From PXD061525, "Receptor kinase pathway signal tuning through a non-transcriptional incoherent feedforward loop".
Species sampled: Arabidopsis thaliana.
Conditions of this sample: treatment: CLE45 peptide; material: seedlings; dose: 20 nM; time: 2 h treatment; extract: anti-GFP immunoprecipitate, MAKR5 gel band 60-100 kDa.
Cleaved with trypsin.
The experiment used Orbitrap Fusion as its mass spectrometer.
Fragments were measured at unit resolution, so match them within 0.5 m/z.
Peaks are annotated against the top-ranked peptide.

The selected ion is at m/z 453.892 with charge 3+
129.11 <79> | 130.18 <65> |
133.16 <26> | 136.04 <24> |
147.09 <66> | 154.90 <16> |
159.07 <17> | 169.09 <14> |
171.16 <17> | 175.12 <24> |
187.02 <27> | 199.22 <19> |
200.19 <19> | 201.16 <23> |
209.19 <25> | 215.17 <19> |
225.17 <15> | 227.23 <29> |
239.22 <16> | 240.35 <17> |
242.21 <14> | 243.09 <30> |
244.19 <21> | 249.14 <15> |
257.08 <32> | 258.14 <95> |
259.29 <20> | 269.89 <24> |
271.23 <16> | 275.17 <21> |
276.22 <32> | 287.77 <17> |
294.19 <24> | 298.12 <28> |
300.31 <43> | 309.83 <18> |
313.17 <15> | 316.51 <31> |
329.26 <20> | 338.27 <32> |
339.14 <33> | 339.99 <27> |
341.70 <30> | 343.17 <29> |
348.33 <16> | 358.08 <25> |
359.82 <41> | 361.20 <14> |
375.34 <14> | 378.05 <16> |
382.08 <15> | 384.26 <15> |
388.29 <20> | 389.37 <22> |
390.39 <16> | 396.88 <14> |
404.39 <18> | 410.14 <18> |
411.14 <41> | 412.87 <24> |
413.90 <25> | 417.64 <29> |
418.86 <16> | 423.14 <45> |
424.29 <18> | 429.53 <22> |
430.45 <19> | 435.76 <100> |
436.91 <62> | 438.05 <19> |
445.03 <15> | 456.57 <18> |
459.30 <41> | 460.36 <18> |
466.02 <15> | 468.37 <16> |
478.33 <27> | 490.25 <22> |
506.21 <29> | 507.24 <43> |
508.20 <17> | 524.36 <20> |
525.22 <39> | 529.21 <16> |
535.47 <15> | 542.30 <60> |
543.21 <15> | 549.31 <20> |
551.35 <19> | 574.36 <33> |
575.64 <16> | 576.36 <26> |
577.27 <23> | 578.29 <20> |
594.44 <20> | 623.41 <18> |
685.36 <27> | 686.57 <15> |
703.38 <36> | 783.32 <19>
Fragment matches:
y1+: 147.09
y2+: 276.22
y3+: 423.14
y5+: 623.41
y6+: 783.32
b3+: 343.17
b4+: 506.21
b7++: 412.87
y1-H2O+: 129.11
Y immonium: 136.04
Match: KVDYAC[+57.0215]SLFEK (99%)
Formula: C61H94N14O19S
Order taken from the database: K1-D3